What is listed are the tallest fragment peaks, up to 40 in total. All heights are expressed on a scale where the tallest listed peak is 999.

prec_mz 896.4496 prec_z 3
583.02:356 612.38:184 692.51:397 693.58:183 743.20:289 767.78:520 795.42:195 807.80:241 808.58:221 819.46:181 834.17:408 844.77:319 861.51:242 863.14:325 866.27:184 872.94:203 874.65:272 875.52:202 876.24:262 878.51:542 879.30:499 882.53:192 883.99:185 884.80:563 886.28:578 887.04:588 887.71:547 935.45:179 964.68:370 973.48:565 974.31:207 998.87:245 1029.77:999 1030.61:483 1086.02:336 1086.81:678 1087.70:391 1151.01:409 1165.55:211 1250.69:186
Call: TSAEKLLQEYC[+57.0215]AETGAKDGTFLVR, probability 90%
Modified residues: carbamidomethylation on C11
Explained intensity: 27%
Protein's organism: Mus musculus
Order taken from the database: S2-K5, Q8-E9, Y10-A16, K17-D18, G19-F21, L22-R24
Assignments:
- 1029.77: y18^2+
- 1151.01: b21^2+
- 692.51: y6
- 1086.02: y19^2+
- 863.14: y23^3+
- 844.77: y15^2+
- 743.20: b7
- 998.87: b18^2+
- 612.38: b6-H2O
- 693.58: y6 iso1
- 935.45: y8

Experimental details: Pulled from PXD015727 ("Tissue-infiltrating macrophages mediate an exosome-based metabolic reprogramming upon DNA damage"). Sampled organism(s): Mus musculus. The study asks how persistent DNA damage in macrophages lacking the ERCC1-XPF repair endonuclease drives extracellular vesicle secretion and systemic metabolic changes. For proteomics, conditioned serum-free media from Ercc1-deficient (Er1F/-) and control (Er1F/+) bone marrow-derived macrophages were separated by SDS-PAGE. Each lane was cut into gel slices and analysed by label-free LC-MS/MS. Conditions of this sample: run type: fraction series; material: bone marrow-derived macrophage conditioned medium; medium: serum-free medium; time: 24 hours culture; extract: SDS-PAGE gel slices, in-gel trypsin digest. Protein digestion was performed with trypsin. Instrument = LTQ Orbitrap. Fragment m/z values are accurate only to about 0.5.